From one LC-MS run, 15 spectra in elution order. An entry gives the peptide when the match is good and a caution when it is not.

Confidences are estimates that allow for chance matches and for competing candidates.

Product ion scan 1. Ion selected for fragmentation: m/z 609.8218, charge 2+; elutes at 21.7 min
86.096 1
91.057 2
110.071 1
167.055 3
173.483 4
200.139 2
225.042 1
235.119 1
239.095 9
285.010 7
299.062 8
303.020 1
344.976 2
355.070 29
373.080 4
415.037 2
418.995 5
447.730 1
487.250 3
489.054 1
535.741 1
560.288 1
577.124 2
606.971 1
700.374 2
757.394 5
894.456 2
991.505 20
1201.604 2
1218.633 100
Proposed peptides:
#1 NLPHGHSTTRV (highly likely)
Elemental formula: C51H83N19O16
Ions assigned: imm. L/I = 86.096, imm. H = 110.071, a2 = 200.139, y8++ = 447.730, y9-H2O++ = 487.250, y6 = 700.374, y7 = 757.394, y8 = 894.456, y9 = 991.505, p = 1218.633

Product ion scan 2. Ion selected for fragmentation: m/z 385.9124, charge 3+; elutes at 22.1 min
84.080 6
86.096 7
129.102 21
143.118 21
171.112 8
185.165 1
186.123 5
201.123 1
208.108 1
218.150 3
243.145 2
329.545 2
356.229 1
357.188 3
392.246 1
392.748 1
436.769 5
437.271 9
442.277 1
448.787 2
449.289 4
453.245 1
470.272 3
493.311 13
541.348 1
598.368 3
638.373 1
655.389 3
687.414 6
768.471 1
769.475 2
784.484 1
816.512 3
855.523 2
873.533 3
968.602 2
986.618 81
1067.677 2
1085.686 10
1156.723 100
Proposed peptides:
#1 AVIGKGGKNIKA (highly likely)
Elemental formula: C51H94N16O14; Species: Homo sapiens
Ions assigned: imm. K-NH3 = 84.080, imm. L/I = 86.096, a2 = 143.118, b2 = 171.112, y2-NH3 = 201.123, y2 = 218.150, internal GKG = 243.145, b8++ = 356.229, internal GGKN = 357.188, y9++ = 436.769, y10++ = 493.311, y7 = 687.414

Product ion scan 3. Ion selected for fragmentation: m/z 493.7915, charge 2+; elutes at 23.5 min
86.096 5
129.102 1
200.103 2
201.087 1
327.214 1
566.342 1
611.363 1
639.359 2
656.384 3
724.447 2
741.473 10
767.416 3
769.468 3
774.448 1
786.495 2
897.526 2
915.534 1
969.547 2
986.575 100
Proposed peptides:
#1 RLGKSNIQA (highly likely)
Elemental formula: C41H75N15O13; Species: Homo sapiens
Ions assigned: imm. L/I = 86.096, y2-H2O = 200.103, y2-NH3 = 201.087, b3 = 327.214, b6-NH3 = 639.359, b6 = 656.384, a7 = 741.473, b7 = 769.468, b8 = 897.526, p = 986.575

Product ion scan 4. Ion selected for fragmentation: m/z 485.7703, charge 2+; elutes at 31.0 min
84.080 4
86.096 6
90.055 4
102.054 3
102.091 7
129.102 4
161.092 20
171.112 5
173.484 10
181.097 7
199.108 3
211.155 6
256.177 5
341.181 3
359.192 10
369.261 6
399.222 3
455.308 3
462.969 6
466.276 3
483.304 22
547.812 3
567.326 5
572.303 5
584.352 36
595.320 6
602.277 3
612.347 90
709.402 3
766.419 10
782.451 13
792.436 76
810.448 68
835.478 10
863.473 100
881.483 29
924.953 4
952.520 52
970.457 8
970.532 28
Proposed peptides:
#1 RVINEPTAA (almost certain)
Elemental formula: C41H71N13O14
Ions assigned: imm. L/I = 86.096, y1 = 90.055, imm. E = 102.054, y2 = 161.092, internal PT-CO = 171.112, internal PT-H2O = 181.097, internal PT = 199.108, b2 = 256.177, y4-H2O = 341.181, y4 = 359.192, b3 = 369.261, a4 = 455.308, b4-NH3 = 466.276, b4 = 483.304, a5 = 584.352, b5-NH3 = 595.320, y6 = 602.277, b5 = 612.347, b6 = 709.402, a7 = 782.451, b7-H2O = 792.436, b7 = 810.448, b8-H2O = 863.473, b8 = 881.483, p = 970.532

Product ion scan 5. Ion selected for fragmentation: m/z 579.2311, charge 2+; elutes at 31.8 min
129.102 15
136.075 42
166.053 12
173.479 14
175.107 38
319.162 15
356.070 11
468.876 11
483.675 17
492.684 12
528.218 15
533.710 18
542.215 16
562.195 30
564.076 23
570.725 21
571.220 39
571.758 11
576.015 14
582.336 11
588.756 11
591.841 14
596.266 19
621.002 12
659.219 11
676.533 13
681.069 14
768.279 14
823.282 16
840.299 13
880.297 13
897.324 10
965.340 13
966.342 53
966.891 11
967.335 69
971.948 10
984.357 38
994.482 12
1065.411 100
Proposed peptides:
#1 GM[+15.9949]DNQGGYGSVG (highly likely)
Elemental formula: C45H68N14O20S; Species: Homo sapiens
Ions assigned: imm. Y = 136.075, y2 = 175.107, y4 = 319.162, b5 = 562.195, p-NH3++ = 570.725, y7 = 596.266, b7-NH3 = 659.219, b10-H2O = 965.340, b10-NH3 = 966.342, b11-NH3 = 1065.411

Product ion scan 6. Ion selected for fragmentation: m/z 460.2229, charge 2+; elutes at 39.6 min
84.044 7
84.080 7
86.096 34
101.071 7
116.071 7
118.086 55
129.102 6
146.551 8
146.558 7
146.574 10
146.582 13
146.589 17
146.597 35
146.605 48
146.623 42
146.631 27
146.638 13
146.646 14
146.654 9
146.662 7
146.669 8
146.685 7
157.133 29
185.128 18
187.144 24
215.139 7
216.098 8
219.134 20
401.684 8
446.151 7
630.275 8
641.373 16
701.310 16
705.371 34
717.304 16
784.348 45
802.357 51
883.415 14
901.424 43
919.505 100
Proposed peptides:
#1 ALSQDDATV (almost certain)
Elemental formula: C37H62N10O17; Species: Homo sapiens
Ions assigned: imm. Q-NH3 = 84.044, imm. L/I = 86.096, imm. Q = 101.071, y1 = 118.086, a2 = 157.133, b2 = 185.128, y2 = 219.134, internal SQDD = 446.151, b6 = 630.275, b7 = 701.310, y7-H2O = 717.304, b8-H2O = 784.348, b8 = 802.357

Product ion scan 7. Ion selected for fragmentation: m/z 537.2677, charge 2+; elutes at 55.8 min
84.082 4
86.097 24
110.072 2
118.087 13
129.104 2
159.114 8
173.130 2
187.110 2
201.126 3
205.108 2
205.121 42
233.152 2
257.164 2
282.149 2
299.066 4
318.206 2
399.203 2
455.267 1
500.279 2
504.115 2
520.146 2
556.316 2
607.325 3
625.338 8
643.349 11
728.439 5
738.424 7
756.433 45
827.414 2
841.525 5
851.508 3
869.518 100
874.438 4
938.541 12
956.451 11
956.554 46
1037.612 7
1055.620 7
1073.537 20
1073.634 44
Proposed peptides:
#1 AQELHTFEV (about even)
Ions assigned: imm. L/I = 86.097, imm. H = 110.072, y1 = 118.087, b7 = 827.414, y7 = 874.438, b8 = 956.451

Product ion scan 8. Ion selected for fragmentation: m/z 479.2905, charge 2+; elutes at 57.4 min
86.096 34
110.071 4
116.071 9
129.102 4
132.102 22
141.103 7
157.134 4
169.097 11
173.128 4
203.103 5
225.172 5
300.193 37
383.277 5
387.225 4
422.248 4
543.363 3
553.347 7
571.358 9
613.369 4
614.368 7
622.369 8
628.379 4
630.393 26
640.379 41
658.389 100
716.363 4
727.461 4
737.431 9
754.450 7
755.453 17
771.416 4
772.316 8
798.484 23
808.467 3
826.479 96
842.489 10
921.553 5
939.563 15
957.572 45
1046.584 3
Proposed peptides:
#1 RLLSTSPAL (almost certain)
Elemental formula: C42H76N12O13; Species: Homo sapiens
Ions assigned: imm. L/I = 86.096, y1 = 132.102, internal PA-CO = 141.103, internal PA = 169.097, y3 = 300.193, b3 = 383.277, y4 = 387.225, a5 = 543.363, b5-H2O = 553.347, b5 = 571.358, a6 = 630.393, b6-H2O = 640.379, b6 = 658.389, b7-H2O = 737.431, a8 = 798.484, b8-H2O = 808.467, b8 = 826.479, p = 957.572

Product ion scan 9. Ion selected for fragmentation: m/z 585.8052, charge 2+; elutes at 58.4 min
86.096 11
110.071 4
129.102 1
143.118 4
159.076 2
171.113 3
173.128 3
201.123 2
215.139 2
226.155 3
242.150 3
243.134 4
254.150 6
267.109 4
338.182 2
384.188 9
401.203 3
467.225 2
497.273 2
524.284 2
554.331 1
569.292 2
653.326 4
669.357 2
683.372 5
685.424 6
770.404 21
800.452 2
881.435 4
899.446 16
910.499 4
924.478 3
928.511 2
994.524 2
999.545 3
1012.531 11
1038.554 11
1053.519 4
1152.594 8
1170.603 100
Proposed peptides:
#1 ASLESVSLHEV (almost certain)
Elemental formula: C50H83N13O19; Species: Homo sapiens
Ions assigned: imm. L/I = 86.096, imm. H = 110.071, b2 = 159.076, b3-H2O = 254.150, internal SLH = 338.182, y3 = 384.188, b4 = 401.203, internal SLHE = 467.225, y4 = 497.273, b6-H2O = 569.292, y6 = 683.372, y7 = 770.404, y8-H2O = 881.435, y8 = 899.446, b9 = 924.478, y9-H2O = 994.524, y9 = 1012.531, b10 = 1053.519, p = 1170.603
Likely also present: GLAQDPKSLQL (2+), giving b2 = 171.113, b3 = 242.150, y6 = 685.424, y7 = 800.452, b9 = 910.499, y8 = 928.511, y9 = 999.545, b10 = 1038.554

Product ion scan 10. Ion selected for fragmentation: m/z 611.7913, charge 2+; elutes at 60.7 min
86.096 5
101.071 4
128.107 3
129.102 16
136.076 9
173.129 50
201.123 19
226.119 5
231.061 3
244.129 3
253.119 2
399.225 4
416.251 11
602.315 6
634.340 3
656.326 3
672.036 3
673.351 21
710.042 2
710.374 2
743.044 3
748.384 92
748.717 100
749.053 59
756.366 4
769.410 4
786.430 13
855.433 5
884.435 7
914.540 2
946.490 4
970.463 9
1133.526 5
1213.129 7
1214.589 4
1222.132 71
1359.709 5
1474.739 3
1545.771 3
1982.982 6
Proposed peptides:
#1 YLHDNIVDYA (highly likely)
Elemental formula: C56H79N13O18; Species: Homo sapiens
Ions assigned: imm. L/I = 86.096, imm. Y = 136.076, y2 = 253.119, b6 = 756.366, b7 = 855.433, b8 = 970.463, b9 = 1133.526

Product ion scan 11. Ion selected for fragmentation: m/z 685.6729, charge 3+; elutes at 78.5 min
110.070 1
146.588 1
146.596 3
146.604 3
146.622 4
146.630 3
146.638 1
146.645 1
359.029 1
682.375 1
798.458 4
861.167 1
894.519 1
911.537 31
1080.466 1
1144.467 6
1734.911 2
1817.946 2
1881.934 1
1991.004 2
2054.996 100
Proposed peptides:
#1 [+42.0106]-MM[+15.9949]EELHSLDPRRQELL (about even)
#2 [+42.0106]-M[+15.9949]MEELHSLDPRRQELL (less likely)
Species: Homo sapiens
Ions assigned, assuming the first: imm. H = 110.070, y11++ = 682.375, y7-NH3 = 894.519, y7 = 911.537, b9-CH4SO = 1080.466, b9 = 1144.467, y14 = 1734.911, y15-CH4SO = 1817.946, y15 = 1881.934, p = 2054.996

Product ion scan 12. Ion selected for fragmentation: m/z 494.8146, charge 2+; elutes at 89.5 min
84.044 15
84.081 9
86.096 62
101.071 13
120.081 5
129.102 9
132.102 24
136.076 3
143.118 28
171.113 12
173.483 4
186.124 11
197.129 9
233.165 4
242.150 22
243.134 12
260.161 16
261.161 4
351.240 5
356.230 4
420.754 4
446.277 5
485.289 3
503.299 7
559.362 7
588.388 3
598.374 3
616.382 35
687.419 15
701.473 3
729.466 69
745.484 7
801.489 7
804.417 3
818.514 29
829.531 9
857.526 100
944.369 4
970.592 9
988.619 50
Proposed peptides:
#1 GLGKFLIQI (almost certain)
Elemental formula: C48H81N11O11; Species: Homo sapiens
Ions assigned: imm. Q-NH3 = 84.044, imm. K-NH3 = 84.081, imm. L/I = 86.096, imm. Q = 101.071, imm. F = 120.081, y1 = 132.102, a2 = 143.118, b2 = 171.113, internal GK = 186.124, internal FL-CO = 233.165, y2-H2O = 242.150, y2-NH3 = 243.134, y2 = 260.161, internal FL = 261.161, b4 = 356.230, b8-NH3++ = 420.754, internal LGKF = 446.277, b5-H2O = 485.289, b5 = 503.299, a6 = 588.388, b6-H2O = 598.374, b6 = 616.382, a7 = 701.473, b7 = 729.466, y7-NH3 = 801.489, y7 = 818.514, a8 = 829.531, b8 = 857.526, p = 988.619

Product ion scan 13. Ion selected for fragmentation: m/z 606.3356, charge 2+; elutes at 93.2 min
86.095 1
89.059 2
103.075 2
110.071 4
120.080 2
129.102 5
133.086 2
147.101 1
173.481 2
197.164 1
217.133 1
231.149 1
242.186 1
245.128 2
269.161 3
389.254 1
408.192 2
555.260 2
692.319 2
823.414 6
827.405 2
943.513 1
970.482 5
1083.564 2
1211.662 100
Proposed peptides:
#1 KLFPFYFHI (almost certain)
Elemental formula: C65H86N12O11; Species: Homo sapiens
Ions assigned: imm. L/I = 86.095, imm. H = 110.071, imm. F = 120.080, b2 = 242.186, y2 = 269.161, b3 = 389.254, y6 = 823.414, b7 = 943.513, y7 = 970.482, y8 = 1083.564, p = 1211.662

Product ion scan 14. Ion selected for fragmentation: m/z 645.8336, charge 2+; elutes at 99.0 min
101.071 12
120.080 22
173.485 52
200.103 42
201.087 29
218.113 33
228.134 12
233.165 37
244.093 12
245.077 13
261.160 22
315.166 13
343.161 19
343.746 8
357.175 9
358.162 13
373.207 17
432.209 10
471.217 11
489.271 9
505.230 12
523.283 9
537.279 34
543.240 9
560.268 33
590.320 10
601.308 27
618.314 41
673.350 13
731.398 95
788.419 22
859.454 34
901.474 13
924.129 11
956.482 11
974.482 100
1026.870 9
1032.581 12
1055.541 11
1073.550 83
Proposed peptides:
#1 FILDEIGADVQA (almost certain)
Elemental formula: C58H91N13O20; Species: Homo sapiens
Ions assigned: imm. Q = 101.071, imm. F = 120.080, y2-H2O = 200.103, y2-NH3 = 201.087, y2 = 218.113, internal VQ = 228.134, a2 = 233.165, internal GAD = 244.093, internal DE = 245.077, b2 = 261.160, internal DVQ = 343.161, internal IGAD = 357.175, internal LDE = 358.162, y4 = 432.209, b4 = 489.271, y6-NH3 = 543.240, y6 = 560.268, a5 = 590.320, b5 = 618.314, y7 = 673.350, b6 = 731.398, b7 = 788.419, b8 = 859.454, b9 = 974.482, b10-H2O = 1055.541, b10 = 1073.550

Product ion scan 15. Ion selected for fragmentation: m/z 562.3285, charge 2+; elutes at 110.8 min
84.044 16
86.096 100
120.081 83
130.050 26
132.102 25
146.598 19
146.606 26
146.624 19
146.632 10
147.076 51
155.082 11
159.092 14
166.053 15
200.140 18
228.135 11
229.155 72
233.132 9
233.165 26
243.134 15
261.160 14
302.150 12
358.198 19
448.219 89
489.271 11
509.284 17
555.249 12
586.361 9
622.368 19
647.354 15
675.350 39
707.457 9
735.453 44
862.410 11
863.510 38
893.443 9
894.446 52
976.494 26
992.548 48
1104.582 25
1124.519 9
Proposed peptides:
#1 [-17.0265]-QLQRLLQEL (almost certain)
Elemental formula: C50H86N14O15; Species: Homo sapiens
Ions assigned: a1 = 84.044, imm. L/I = 86.096, y1 = 132.102, y2-H2O = 243.134, b4 = 509.284, b5 = 622.368, a6 = 707.457, b6 = 735.453, b7 = 863.510, b8 = 992.548

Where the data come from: Origin (species): Homo sapiens. Experimental condition: run type: fraction series; strain: SK-N-MC expressing HLA-A*02:01; material: cells; health: Ewing sarcoma; treatment: untreated; extract: HLA class I peptides (bb7.2 immunoprecipitation); fraction: 10. The peptides were measured without protease digestion. For these measurements the instrument was Orbitrap Fusion.